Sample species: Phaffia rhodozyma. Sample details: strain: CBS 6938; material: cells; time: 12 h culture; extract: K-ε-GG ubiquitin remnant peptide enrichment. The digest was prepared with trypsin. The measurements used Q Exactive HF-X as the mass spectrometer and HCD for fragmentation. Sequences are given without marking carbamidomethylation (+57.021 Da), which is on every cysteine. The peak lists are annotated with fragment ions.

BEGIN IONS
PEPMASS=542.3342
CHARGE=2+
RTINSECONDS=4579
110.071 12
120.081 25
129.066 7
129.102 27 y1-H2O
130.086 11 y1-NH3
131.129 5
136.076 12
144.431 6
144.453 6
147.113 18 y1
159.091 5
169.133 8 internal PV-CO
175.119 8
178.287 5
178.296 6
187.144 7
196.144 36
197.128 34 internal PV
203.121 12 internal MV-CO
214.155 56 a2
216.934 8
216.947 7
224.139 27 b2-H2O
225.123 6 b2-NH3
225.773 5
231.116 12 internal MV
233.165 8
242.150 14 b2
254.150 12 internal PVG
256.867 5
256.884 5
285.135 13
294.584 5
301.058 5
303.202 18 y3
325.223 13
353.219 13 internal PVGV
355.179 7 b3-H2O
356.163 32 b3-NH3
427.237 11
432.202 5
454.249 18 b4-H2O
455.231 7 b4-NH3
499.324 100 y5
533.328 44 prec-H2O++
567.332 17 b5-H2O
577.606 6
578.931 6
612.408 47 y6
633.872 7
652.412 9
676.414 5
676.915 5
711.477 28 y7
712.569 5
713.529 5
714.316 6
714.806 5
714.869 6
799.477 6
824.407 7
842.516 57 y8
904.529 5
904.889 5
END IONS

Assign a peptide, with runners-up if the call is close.
QIMVIPVGVK, probability 99%

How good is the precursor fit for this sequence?
Calculated m/z: 542.3334; error: +1.5 ppm.